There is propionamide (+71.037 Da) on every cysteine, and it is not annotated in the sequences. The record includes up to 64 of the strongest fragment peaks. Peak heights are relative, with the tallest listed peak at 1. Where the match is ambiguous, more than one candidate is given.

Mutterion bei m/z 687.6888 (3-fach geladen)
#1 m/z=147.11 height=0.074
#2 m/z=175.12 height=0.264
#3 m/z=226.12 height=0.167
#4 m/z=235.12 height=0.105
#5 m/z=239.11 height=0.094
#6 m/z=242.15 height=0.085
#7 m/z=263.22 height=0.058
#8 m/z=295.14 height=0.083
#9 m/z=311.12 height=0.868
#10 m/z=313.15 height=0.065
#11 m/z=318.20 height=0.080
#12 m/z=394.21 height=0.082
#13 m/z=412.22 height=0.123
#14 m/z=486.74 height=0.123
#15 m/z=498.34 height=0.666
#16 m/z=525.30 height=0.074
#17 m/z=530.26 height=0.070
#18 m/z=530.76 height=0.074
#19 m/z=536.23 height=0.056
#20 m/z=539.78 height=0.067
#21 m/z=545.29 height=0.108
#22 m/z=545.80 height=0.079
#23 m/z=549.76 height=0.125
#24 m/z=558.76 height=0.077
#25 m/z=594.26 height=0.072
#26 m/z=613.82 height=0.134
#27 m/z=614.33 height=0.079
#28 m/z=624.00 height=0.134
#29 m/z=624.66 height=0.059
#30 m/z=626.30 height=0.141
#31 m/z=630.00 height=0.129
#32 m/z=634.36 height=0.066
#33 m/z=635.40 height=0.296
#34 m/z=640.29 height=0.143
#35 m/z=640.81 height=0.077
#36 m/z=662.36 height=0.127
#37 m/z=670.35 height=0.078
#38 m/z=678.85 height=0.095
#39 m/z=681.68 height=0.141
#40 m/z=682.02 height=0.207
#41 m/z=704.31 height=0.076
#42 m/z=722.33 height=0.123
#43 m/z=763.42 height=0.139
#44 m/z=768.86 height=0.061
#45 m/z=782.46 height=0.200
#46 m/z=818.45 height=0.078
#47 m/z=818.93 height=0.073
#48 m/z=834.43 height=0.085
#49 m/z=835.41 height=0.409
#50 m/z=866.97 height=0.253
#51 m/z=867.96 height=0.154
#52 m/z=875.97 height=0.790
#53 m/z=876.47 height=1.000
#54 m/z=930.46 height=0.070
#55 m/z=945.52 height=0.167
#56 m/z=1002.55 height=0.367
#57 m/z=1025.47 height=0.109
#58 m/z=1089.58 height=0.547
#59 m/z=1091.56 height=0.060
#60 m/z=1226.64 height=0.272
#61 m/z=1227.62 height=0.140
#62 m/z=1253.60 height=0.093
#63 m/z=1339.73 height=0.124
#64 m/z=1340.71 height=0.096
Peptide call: [Acetyl]-MHPQSVLHSGYFHPLLR
Assignment confidence: very strong, 99%
Modifications: acetylation on the N-terminus | Formula: C95H141N27O23S | Theoretical neutral mass: 2060.0414 Da | Bond coverage: 12 of 16 | Taxon: Bos taurus | Neutral mass: 2060.045 Da | Order taken from the database: P3-Q4, S5-V6, P14-L16
Annotated peaks: y1 at 175.12, y4 at 498.34, y5 at 635.40, y5^2 at 318.20, y6 at 782.46, y8 at 1002.55, y9 at 1089.58, y9^2 at 545.29, y10 at 1226.64, y10^2 at 613.82, y11 at 1339.73, y13^2 at 763.42, y15^2 at 875.97, y16^3 at 630.00, b2 at 311.12, b4 at 536.23, b6 at 722.33, b7 at 835.41, b8^2 at 486.74, b9^2 at 530.26, b10^2 at 558.76, b11^2 at 640.29, y14-18^2 at 818.45, y14-17^2 at 818.93, y15-18^2 at 866.97, b6-18 at 704.31, b10-18^2 at 549.76, parent-18^3 at 681.68, parent-17^3 at 682.02, internal-PQ at 226.12, internal-HP at 235.12, internal-PQS-18 at 295.14, internal-PQS at 313.15, internal-PQSV at 412.22, internal-PQSVL at 525.30, internal-PQSVLH at 662.36, b9^2 iso1 at 530.76, y15^2 iso1 at 876.47

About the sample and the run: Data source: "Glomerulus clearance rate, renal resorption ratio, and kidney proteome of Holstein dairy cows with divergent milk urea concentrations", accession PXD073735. Species sampled: Bos taurus. Experimental condition: strain: German Holstein; material: kidney cortex and medulla; medium: total mixed ration, 15% crude protein. Cleavage enzyme: trypsin. The peptides were measured on Q Exactive HF.